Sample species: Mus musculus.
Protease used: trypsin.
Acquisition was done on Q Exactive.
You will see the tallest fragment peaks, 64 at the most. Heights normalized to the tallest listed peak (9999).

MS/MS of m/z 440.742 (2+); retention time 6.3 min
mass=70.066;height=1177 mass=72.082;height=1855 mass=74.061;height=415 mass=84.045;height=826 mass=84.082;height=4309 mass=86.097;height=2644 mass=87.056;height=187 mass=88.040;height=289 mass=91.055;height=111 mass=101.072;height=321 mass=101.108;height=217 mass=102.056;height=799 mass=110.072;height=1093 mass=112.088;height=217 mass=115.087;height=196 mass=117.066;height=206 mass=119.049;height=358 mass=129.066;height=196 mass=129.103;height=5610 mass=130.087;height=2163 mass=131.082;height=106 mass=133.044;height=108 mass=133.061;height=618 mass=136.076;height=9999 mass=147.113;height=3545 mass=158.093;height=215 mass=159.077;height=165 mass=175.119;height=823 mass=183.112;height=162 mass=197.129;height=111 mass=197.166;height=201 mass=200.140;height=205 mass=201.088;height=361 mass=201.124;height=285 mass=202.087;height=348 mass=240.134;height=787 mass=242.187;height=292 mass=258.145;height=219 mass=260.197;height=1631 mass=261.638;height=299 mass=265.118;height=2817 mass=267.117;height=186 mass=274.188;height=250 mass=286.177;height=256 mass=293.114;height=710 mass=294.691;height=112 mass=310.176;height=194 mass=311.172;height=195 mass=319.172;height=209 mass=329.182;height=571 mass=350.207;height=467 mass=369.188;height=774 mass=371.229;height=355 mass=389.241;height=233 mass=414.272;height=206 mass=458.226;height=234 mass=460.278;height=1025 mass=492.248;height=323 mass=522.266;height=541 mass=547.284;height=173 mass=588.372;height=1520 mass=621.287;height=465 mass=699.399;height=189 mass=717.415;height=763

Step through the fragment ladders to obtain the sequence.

The precursor, m/z 440.742 with charge state 2+, has neutral mass 879.469 Da.

y series (read from the C-terminus; start 19.018, water plus a proton):
y1 147.113: +128.095 = K
y2 260.197: +113.084 = L/I
y3 389.241: +129.044 = E
y4 460.278: +71.037 = A
y5 588.372: +128.094 = K
y6 717.415: +129.043 = E
Spacing between the final y ion and MH+: 163.06 = Y

b series, N-terminal end first, starting from the mass of a proton (1.007):
b2 293.114: +292.107 = possibly E + Y (order not shown)
b4 492.248: +199.134 = possibly A + K (order not shown)
b5 621.287: +129.039 = E
From: last b ion; to: whole peptide (MH+ - H2O); difference: 241.18 = possibly K + L/I (order not shown)

The sequence assigned to this spectrum is YEKAEIK, and its computed mass is 879.470 Da. Caveat: nothing in these steps tells L from I.

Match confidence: 99%
Peak assignments: 136.08 = immonium Y; 129.10 = y1-H2O; 84.08 = immonium K-NH3; 147.11 = y1; 265.12 = a2; 86.10 = immonium L/I; 130.09 = y1-NH3; 260.20 = y2; 588.37 = y5; 460.28 = y4; 84.05 = immonium E-H2O; 102.06 = immonium E; 240.13 = internal EK-H2O; 717.42 = y6; 293.11 = b2; 329.18 = internal EKA; 350.21 = y6-H2O++; 621.29 = b5; 201.09 = internal AE; 371.23 = y3-H2O; 492.25 = b4; 242.19 = y2-H2O; 286.18 = y5-NH3++; 458.23 = internal EKAE; 389.24 = y3; 258.15 = internal EK; 101.11 = immonium K; 200.14 = internal KA; 311.17 = internal EKA-H2O; 699.40 = y6-H2O; 294.69 = y5++